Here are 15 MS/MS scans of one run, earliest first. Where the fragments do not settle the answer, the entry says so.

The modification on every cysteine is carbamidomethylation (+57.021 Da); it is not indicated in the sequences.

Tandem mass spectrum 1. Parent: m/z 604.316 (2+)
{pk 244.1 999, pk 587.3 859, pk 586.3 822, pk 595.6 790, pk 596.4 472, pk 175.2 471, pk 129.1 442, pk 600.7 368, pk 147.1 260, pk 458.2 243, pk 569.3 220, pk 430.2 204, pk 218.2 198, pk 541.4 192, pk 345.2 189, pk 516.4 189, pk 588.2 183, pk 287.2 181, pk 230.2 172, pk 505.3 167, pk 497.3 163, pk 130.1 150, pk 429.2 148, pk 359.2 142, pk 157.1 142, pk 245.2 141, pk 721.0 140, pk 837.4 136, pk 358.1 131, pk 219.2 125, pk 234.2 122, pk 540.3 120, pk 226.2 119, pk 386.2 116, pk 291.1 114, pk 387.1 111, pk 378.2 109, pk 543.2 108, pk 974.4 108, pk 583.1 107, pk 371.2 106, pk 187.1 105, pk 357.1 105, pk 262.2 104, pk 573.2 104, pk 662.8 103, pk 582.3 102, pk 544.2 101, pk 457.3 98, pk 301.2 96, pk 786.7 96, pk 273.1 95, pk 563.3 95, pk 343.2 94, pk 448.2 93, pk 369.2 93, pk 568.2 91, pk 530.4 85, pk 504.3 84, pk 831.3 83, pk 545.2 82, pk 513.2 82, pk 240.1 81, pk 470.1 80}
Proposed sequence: unidentified

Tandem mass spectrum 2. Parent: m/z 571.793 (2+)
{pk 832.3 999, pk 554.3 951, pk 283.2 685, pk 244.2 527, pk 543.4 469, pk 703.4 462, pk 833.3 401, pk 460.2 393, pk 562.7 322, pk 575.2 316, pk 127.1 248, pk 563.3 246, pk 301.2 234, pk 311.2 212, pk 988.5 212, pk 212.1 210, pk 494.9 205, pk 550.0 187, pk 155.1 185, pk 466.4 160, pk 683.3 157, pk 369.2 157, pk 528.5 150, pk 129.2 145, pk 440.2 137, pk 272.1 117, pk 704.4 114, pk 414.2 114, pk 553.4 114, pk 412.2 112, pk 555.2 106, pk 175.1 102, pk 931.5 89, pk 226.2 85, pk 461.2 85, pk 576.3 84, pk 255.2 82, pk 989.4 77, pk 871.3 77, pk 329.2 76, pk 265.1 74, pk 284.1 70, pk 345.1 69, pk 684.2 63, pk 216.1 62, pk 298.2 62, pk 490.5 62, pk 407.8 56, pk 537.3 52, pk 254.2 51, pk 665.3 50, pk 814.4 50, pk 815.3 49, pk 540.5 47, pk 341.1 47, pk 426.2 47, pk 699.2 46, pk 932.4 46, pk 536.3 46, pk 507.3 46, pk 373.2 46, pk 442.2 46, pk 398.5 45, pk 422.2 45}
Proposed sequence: GPGVEKDSTPR
Reliability: 0.99
Annotated peaks: 127.1 = a2, 155.1 = b2, 175.1 = y1, 212.1 = b3, 254.2 = y2-H2O, 272.1 = y2, 283.2 = a4, 311.2 = b4, 373.2 = y3, 412.2 = a5, 422.2 = b5-H2O, 440.2 = b5, 442.2 = y4-H2O, 460.2 = y4, 461.2 = y4 isotope, 466.4 = y8++, 494.9 = y9++, 543.4 = y10++, 562.7 = p-H2O++, 575.2 = y5, 576.3 = y5 isotope, 665.3 = b7-H2O, 683.3 = b7, 684.2 = b7 isotope, 703.4 = y6, 704.4 = y6 isotope, 814.4 = y7-H2O, 832.3 = y7, 833.3 = y7 isotope, 871.3 = b9, 931.5 = y8, 932.4 = y8 isotope, 988.5 = y9, 989.4 = y9 isotope

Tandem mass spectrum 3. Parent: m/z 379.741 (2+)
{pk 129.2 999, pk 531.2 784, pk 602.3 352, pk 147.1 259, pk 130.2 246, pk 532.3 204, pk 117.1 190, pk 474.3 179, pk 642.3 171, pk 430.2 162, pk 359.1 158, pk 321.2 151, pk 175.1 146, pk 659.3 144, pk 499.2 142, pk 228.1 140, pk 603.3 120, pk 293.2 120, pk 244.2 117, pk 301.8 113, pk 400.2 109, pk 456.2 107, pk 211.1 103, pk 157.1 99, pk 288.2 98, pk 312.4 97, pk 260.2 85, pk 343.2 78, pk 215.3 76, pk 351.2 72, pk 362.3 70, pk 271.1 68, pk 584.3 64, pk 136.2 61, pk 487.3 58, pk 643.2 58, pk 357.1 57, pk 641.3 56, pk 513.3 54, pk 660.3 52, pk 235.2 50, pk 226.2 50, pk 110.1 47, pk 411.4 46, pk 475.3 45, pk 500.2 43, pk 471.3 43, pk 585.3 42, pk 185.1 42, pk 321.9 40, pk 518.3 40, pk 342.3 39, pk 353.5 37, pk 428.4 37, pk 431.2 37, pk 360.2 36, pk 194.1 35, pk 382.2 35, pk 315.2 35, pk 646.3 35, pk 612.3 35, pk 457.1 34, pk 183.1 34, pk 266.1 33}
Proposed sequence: GVKDVLK
Reliability: 0.99
Annotated peaks: 129.2 = a2 or y1-H2O, 147.1 = y1, 157.1 = b2, 260.2 = y2, 301.8 = y5++, 359.1 = y3, 360.2 = y3 isotope, 382.2 = b4-H2O, 400.2 = b4, 456.2 = y4-H2O, 457.1 = y4-H2O isotope, 471.3 = a5, 474.3 = y4, 475.3 = y4 isotope, 499.2 = b5, 500.2 = b5 isotope, 602.3 = y5, 603.3 = y5 isotope, 612.3 = b6

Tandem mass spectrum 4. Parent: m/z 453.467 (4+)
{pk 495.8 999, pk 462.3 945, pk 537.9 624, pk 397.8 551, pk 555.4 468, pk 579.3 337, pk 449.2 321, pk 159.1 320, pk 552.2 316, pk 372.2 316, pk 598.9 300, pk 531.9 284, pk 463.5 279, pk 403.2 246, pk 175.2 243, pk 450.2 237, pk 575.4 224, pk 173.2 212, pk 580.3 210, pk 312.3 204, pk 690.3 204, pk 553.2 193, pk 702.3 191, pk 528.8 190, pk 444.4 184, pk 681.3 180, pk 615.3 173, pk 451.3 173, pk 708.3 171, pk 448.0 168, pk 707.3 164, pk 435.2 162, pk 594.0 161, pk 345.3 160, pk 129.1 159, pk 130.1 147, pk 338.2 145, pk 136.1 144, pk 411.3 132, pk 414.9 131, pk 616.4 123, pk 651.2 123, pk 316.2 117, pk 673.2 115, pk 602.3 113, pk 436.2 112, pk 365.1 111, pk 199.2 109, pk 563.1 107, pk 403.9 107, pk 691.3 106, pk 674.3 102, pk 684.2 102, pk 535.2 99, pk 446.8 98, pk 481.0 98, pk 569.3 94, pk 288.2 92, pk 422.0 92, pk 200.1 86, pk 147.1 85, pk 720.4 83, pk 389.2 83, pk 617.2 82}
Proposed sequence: SLREESWEYGRNER
Reliability: 0.99
Annotated peaks: 136.1 = Imm-Y, 159.1 = Imm-W, 173.2 = a2, 175.2 = y1, 397.8 = y6++, 449.2 = p-H2O++++, 462.3 = y7++, 537.9 = y12+++, 555.4 = y8++, 598.9 = y9++, 615.3 = b5, 702.3 = b6

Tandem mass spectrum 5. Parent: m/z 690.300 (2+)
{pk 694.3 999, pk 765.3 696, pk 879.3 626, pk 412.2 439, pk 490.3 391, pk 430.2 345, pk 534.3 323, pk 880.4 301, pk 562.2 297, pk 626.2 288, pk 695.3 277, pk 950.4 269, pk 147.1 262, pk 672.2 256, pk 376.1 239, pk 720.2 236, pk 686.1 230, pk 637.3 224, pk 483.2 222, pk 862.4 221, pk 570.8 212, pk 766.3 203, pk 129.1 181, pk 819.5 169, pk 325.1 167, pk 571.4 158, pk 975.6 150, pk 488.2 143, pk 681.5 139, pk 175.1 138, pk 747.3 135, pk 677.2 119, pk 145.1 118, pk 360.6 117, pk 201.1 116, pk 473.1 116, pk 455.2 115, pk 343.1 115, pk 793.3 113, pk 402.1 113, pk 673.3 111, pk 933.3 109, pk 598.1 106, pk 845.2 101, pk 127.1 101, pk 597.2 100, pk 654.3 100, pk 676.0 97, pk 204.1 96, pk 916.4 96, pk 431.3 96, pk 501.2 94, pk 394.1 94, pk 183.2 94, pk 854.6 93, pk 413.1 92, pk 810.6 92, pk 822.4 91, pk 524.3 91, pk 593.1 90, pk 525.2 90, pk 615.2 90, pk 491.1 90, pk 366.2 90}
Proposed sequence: (pyro)-QSSGSANAGFNSNR
Reliability: 0.99
Annotated peaks: 175.1 = y1, 325.1 = b4-H2O, 343.1 = b4, 376.1 = y3, 402.1 = a5, 412.2 = b5-H2O, 430.2 = b5, 431.3 = b5 isotope, 473.1 = a6 or y4-NH3, 483.2 = b6-H2O, 490.3 = y4, 491.1 = y4 isotope, 501.2 = b6, 597.2 = b7-H2O, 615.2 = b7, 637.3 = y5, 681.5 = p-H2O++, 686.1 = b8, 694.3 = y6, 695.3 = y6 isotope, 747.3 = y7-H2O, 765.3 = y7, 766.3 = y7 isotope, 862.4 = y8-NH3 or a10, 879.3 = y8, 880.4 = y8 isotope, 933.3 = y9-NH3, 950.4 = y9

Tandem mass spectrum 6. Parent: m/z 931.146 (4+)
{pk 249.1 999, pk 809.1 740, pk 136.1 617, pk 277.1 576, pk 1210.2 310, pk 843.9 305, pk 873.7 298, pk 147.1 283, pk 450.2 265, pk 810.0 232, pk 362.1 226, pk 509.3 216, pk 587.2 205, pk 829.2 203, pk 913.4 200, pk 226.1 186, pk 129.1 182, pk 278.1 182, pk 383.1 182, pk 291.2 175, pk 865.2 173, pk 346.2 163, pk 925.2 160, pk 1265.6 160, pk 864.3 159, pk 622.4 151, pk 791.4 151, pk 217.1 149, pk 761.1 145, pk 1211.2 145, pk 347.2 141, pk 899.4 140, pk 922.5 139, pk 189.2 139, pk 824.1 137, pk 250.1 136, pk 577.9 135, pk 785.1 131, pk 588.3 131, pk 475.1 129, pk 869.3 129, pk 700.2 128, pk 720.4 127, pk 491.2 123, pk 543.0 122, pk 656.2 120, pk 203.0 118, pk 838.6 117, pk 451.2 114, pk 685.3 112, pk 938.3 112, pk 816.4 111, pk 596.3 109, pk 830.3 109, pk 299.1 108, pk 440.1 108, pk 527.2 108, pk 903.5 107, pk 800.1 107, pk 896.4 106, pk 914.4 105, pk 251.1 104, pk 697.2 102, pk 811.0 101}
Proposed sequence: IYYSEETSSDQGNEDEEEPKEASSSTELHSSEK
Reliability: 0.99
Annotated peaks: 136.1 = Imm-Y, 147.1 = y1, 249.1 = a2, 277.1 = b2, 440.1 = b3, 450.2 = y4, 527.2 = b4, 587.2 = y5, 596.3 = y11++, 656.2 = b5, 700.2 = y6, 809.1 = y15++, 873.7 = y16++, 913.4 = y8-NH3, 914.4 = y8-NH3 isotope, 1210.2 = y22++

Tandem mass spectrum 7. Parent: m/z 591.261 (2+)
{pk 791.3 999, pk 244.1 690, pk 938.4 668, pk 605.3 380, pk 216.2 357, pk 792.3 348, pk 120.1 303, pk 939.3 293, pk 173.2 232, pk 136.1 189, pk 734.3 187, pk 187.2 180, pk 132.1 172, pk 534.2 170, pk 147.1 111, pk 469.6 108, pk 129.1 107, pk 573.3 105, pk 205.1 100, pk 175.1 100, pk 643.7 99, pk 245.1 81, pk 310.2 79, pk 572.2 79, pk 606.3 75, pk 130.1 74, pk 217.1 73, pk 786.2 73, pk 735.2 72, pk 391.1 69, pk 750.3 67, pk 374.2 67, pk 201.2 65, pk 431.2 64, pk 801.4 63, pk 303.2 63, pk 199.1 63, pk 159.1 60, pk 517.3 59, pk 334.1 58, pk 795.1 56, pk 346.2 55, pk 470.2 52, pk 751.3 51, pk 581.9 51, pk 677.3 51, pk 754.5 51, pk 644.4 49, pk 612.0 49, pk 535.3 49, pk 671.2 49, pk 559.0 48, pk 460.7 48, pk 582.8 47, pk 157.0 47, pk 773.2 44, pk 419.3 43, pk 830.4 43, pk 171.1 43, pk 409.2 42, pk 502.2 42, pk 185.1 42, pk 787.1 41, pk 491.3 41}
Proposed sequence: GWFGEACAQR
Reliability: 0.99
Annotated peaks: 120.1 = Imm-F, 157.0 = y1-H2O, 159.1 = Imm-W, 175.1 = y1, 216.2 = a2, 244.1 = b2, 303.2 = y2, 374.2 = y3, 391.1 = b3, 469.6 = y8++, 534.2 = y4, 535.3 = y4 isotope, 605.3 = y5, 606.3 = y5 isotope, 734.3 = y6, 735.2 = y6 isotope, 773.2 = y7-H2O, 791.3 = y7, 792.3 = y7 isotope, 938.4 = y8, 939.3 = y8 isotope

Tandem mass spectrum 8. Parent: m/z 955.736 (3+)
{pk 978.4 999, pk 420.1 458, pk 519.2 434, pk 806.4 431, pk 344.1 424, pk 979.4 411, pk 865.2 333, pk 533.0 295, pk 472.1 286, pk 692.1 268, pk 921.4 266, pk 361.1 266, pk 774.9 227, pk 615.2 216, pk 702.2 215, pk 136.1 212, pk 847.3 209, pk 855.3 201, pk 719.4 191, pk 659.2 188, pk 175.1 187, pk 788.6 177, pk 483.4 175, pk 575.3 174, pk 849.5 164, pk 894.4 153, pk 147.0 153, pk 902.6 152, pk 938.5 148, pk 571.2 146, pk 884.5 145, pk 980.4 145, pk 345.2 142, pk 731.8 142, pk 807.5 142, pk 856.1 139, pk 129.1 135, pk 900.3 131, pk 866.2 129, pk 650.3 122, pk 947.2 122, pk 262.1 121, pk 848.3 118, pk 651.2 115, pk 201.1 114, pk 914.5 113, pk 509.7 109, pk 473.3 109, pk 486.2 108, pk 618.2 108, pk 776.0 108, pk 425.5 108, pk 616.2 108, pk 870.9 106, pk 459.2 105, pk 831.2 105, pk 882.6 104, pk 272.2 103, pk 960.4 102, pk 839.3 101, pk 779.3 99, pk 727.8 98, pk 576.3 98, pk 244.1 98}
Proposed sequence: CTHSESYYSSDPMDQVGDSTVVGTSR
Reliability: 0.99
Annotated peaks: 136.1 = Imm-Y, 175.1 = y1, 262.1 = y2 or b2, 420.1 = y4, 519.2 = y5, 615.2 = b5, 616.2 = b5 isotope, 618.2 = y6, 659.2 = b11++, 702.2 = b6, 719.4 = y7, 774.9 = y15++, 806.4 = y8, 807.5 = y8 isotope, 847.3 = b7-H2O, 848.3 = b7-H2O isotope, 865.2 = b7, 866.2 = b7 isotope, 921.4 = y9, 978.4 = y10, 979.4 = y10 isotope

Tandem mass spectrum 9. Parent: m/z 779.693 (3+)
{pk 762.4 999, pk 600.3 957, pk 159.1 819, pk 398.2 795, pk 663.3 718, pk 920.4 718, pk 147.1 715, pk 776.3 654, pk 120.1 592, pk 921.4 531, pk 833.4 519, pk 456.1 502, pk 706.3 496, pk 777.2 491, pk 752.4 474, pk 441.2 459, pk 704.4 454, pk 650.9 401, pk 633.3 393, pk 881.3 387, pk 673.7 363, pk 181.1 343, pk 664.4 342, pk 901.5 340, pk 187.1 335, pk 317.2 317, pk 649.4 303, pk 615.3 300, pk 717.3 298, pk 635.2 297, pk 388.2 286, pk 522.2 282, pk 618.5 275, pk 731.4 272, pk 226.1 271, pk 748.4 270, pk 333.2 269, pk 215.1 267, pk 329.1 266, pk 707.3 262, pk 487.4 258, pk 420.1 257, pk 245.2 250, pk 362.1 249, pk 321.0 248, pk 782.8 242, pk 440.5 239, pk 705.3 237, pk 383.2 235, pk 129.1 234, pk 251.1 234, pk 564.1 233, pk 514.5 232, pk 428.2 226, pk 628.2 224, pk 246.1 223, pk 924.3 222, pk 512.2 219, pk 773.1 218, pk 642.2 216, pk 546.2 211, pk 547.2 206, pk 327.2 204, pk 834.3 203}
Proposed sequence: CCVSGVIPTAGEWSEGCVAAVK
Reliability: 0.99
Annotated peaks: 129.1 = y1-H2O, 147.1 = y1, 159.1 = Imm-W, 246.1 = y2, 317.2 = y3, 321.0 = b2, 388.2 = y4, 420.1 = b3, 487.4 = y5, 546.2 = b5-H2O, 564.1 = b5, 618.5 = y11++, 635.2 = a6, 663.3 = b6, 664.4 = b6 isotope, 704.4 = y7, 705.3 = y7 isotope, 748.4 = a7, 776.3 = b7, 833.4 = y8, 834.3 = y8 isotope, 920.4 = y9, 921.4 = y9 isotope

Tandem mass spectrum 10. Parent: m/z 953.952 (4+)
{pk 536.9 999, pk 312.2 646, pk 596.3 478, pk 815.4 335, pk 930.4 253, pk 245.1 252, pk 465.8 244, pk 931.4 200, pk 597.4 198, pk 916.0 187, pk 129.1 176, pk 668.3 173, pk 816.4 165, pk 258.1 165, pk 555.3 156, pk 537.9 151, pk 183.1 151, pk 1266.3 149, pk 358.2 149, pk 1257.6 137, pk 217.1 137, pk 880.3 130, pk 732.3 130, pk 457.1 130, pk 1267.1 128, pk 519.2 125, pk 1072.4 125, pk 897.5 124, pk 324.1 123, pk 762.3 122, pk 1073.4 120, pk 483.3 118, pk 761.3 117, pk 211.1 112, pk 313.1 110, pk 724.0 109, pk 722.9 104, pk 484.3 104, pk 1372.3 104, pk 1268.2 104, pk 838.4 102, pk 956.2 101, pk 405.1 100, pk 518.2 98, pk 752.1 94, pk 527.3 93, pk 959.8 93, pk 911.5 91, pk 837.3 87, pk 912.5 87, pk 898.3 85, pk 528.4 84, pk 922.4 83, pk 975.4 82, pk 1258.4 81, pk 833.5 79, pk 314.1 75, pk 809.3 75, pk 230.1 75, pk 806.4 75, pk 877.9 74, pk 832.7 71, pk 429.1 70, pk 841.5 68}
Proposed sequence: SGKPLLPFATGPPTECM(ox)RDENESPIPCFLAGDHR
Reliability: 0.90
Annotated peaks: 245.1 = a3, 312.2 = y2, 483.3 = b5, 536.9 = y9++, 555.3 = y5, 596.3 = b6, 597.4 = b6 isotope, 668.3 = y6, 815.4 = y7, 816.4 = y7 isotope, 911.5 = b9, 975.4 = y8, 1072.4 = y9, 1266.3 = b23++

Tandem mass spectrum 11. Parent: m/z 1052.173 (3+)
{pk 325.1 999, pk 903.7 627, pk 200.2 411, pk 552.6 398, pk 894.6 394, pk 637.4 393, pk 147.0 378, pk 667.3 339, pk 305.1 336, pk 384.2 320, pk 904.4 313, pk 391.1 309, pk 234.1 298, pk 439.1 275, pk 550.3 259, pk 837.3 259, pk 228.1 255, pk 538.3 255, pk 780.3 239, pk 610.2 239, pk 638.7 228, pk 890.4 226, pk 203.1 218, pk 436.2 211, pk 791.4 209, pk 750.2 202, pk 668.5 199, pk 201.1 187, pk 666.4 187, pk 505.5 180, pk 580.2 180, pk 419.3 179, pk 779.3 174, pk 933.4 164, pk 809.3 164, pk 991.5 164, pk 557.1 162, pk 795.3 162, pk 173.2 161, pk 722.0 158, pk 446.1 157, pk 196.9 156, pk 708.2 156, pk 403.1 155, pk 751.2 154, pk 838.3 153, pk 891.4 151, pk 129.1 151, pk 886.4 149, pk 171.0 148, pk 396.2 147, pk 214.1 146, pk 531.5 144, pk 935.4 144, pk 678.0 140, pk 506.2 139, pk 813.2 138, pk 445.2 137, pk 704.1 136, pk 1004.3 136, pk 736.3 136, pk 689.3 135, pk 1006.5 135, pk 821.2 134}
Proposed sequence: NLPVQPSAQTVTLPTGYSSESCSLSNMASK
Reliability: 0.90
Annotated peaks: 129.1 = y1-H2O, 147.0 = y1, 200.2 = a2, 228.1 = b2, 234.1 = y2, 305.1 = y3, 325.1 = b3, 396.2 = a4, 419.3 = y8++, 436.2 = y4, 550.3 = y5, 637.4 = y6, 750.2 = y7, 837.3 = y8, 838.3 = y8 isotope, 903.7 = y17++

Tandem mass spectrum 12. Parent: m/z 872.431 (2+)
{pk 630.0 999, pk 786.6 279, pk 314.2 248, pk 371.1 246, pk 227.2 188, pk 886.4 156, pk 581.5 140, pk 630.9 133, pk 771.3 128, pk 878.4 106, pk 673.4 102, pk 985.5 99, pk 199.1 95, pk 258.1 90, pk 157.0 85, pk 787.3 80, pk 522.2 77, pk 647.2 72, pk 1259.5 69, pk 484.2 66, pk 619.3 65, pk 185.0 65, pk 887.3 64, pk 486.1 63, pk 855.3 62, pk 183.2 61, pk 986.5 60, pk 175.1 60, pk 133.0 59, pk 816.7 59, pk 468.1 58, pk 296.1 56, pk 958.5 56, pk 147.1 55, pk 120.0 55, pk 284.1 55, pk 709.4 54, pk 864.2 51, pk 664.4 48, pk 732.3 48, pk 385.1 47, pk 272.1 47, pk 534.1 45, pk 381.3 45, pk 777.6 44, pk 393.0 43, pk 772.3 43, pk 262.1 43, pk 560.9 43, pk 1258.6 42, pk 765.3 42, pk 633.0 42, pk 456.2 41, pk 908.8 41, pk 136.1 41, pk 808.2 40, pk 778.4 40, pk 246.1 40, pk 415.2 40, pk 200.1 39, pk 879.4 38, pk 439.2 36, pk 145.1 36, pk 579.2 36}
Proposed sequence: ATPESPPADLQDFLSR
Reliability: 0.99
Annotated peaks: 120.0 = Imm-F, 145.1 = a2, 157.0 = y1-H2O, 175.1 = y1, 262.1 = y2, 371.1 = a4, 381.3 = b4-H2O, 468.1 = b5-H2O, 486.1 = b5, 522.2 = y4, 581.5 = y10++, 619.3 = y5-H2O, 630.0 = y11++, 673.4 = y12++, 765.3 = y6, 786.6 = y14++, 878.4 = y7, 879.4 = y7 isotope, 1258.6 = y11

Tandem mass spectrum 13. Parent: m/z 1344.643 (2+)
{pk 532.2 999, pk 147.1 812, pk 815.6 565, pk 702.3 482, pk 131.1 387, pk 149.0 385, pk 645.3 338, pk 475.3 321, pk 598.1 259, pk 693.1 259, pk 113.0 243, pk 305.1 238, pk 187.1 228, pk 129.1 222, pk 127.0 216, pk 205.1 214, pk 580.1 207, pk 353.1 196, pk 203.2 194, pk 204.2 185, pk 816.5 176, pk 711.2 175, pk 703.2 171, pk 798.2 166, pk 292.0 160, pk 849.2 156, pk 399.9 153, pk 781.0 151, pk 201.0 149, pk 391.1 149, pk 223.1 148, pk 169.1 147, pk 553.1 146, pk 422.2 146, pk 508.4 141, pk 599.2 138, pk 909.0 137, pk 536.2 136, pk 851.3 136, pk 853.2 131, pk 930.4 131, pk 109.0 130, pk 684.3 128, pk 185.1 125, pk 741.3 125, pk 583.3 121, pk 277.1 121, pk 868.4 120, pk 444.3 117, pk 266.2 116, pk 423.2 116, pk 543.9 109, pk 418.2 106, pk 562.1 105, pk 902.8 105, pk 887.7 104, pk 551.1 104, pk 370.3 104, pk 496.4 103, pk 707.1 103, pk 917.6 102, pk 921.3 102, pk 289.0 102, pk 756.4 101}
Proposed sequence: QGPSSGTLSAQLEEDEEDLGIGGLTGK
Reliability: 0.90
Annotated peaks: 129.1 = y1-H2O, 147.1 = y1, 169.1 = b2-NH3, 266.2 = b3-NH3, 305.1 = y3, 353.1 = b4-NH3, 370.3 = b4, 418.2 = y4, 475.3 = y5, 532.2 = y6, 598.1 = b7-NH3, 645.3 = y7, 702.3 = y8, 703.2 = y8 isotope, 711.2 = b8-NH3, 815.6 = y9, 816.5 = y9 isotope, 868.4 = b10-H2O, 930.4 = y10

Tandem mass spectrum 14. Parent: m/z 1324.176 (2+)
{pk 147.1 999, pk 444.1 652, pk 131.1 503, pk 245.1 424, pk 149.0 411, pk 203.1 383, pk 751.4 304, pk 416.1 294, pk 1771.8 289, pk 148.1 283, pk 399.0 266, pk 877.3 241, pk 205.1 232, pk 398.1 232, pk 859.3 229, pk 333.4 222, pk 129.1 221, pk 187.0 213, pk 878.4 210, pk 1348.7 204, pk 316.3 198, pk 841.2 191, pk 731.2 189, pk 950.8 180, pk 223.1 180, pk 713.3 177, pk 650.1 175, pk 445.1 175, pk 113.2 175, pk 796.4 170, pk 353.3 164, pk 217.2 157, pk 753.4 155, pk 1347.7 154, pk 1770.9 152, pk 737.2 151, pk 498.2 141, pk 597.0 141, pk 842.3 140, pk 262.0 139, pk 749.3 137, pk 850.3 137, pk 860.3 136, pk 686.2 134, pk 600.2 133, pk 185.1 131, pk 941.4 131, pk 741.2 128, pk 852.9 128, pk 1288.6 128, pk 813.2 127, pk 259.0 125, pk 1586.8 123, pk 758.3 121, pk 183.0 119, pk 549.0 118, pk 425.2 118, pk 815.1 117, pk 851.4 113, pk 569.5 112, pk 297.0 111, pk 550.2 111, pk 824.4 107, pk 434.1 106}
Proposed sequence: SGTSTPFAQPSPAAPGMLVVTNFLEK
Reliability: 0.90
Annotated peaks: 129.1 = y1-H2O, 147.1 = y1, 333.4 = b4, 416.1 = b5-H2O, 434.1 = b5, 650.1 = y5 or a7, 731.2 = b8-H2O, 749.3 = b8, 751.4 = y6, 850.3 = y7, 859.3 = b9-H2O, 877.3 = b9, 1347.7 = y12, 1586.8 = y15, 1770.9 = y17

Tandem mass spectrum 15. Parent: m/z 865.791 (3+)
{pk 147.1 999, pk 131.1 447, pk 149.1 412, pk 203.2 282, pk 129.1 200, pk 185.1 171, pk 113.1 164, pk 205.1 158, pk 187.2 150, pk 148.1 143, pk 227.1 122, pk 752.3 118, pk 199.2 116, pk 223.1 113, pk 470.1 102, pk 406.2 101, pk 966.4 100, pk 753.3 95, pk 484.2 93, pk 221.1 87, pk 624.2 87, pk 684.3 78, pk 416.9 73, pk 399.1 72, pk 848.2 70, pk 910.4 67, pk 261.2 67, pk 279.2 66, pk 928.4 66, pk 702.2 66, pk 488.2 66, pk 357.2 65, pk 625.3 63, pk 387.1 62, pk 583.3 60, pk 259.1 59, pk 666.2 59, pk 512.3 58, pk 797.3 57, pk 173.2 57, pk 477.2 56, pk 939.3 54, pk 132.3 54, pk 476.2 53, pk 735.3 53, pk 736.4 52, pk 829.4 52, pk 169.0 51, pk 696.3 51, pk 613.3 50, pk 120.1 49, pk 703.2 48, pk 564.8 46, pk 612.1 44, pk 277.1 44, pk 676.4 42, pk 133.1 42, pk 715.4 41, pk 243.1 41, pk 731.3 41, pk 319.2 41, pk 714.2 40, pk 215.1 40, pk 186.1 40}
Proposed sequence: IICTITPASLDETLTTLQFASTAK
Reliability: 0.90
Annotated peaks: 120.1 = Imm-F, 129.1 = y1-H2O, 147.1 = y1, 199.2 = a2, 227.1 = b2, 319.2 = y3, 387.1 = b3, 406.2 = y4, 470.1 = b4-H2O, 477.2 = y5, 484.2 = y9++, 488.2 = b4, 583.3 = b5-H2O, 624.2 = y6, 684.3 = b6-H2O, 735.3 = y7-NH3, 752.3 = y7, 966.4 = y9

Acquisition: Material from Mus musculus was analysed. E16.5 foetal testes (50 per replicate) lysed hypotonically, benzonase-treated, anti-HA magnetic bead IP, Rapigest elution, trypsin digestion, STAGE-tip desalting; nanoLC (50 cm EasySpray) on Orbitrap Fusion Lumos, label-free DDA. Experimental condition: material: foetal testis; time: embryonic day 16.5; genotype: Spocd1 HA-tagged (Spocd1HA/+); treatment: benzonase; extract: anti-HA immunoprecipitation. Enzyme: trypsin. Instrument: Orbitrap Fusion Lumos, HCD. Low-resolution MS/MS; allow 0.5 m/z on fragment masses.